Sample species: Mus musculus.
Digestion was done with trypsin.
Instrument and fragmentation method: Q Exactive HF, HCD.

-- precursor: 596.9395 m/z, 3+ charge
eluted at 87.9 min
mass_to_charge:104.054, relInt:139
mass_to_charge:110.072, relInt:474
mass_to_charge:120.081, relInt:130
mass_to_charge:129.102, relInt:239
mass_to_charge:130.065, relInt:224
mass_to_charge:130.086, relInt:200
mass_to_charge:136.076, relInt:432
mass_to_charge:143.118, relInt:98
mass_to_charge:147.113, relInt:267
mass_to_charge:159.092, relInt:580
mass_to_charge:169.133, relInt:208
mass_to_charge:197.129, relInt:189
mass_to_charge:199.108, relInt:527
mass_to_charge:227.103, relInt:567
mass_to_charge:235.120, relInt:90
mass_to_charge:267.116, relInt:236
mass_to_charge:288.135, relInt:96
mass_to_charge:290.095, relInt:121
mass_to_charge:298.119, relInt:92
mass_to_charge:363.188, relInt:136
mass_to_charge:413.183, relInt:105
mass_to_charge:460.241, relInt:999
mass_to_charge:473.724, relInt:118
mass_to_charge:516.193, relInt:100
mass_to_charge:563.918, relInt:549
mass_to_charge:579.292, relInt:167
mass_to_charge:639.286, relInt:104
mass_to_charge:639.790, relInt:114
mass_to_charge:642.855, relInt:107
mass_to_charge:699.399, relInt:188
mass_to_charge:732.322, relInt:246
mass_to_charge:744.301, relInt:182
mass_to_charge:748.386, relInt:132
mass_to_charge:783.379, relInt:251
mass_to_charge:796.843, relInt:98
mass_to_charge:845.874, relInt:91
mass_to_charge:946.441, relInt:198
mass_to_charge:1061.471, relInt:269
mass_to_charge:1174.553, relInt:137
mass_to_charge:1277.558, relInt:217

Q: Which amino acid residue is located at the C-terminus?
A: K = lysine.

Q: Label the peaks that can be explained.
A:
147.113	y1
363.188	y3
460.241	y4
783.379	y6
946.441	y7
473.724	y7++
1061.471	y8
1174.553	y9
1277.558	y10
639.286	y10++
732.322	y11++
796.843	y12++
563.918	y13+++
197.129	b2
129.102	y1-H2O
130.086	y1-NH3
579.292	y5-H2O
169.133	a2
199.108	internal-PE-CO
227.103	internal-PE
235.120	internal-HP
290.095	internal-WC
413.183	internal-PEW
516.193	internal-PEWC
744.301	internal-PEWCLD
110.072	immonium H
136.076	immonium Y
159.092	immonium W
639.790	y10++ M+1

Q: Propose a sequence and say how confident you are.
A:
1. VPEWCLDYWHPSEK (very strong, 99%)